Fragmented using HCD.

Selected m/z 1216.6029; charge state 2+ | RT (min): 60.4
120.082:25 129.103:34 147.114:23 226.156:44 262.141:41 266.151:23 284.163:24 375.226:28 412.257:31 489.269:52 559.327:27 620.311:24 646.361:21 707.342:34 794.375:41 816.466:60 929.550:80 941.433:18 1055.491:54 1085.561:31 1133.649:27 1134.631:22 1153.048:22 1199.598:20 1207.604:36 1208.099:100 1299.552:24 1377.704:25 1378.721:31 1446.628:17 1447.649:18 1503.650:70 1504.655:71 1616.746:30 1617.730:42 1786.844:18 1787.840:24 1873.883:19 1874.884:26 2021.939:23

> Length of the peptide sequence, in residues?
It contains 22 residues.

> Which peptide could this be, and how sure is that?
KPSVFSGLLGFEDNFSSMNLDK
Match probability: 99%

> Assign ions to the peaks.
{"120.082": "Imm-F", "129.103": "y(1)-H2O+", "147.114": "y(1)+", "226.156": "b(2)+", "262.141": "y(2)+", "266.151": "int PSV-H2O", "284.163": "int PSV", "375.226": "y(3)+", "412.257": "b(4)+", "489.269": "y(4)+", "559.327": "b(5)+", "620.311": "y(5)+", "646.361": "b(6)+", "707.342": "y(6)+", "794.375": "y(7)+", "816.466": "b(8)+", "929.550": "b(9)+", "1055.491": "y(9)+", "1133.649": "b(11)+", "1207.604": "precursor-H2O++", "1208.099": "precursor-H2O++ 13C", "1299.552": "y(11)+", "1377.704": "b(13)+", "1446.628": "y(12)+", "1503.650": "y(13)+", "1504.655": "y(13)+ 13C", "1616.746": "y(14)+", "1786.844": "y(16)+", "1787.840": "y(16)+ 13C", "1873.883": "y(17)+", "1874.884": "y(17)+ 13C"}

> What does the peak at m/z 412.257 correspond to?
mz=412.257; ion=b(4)+; description=the first 4 residues (KPSV), charge 1+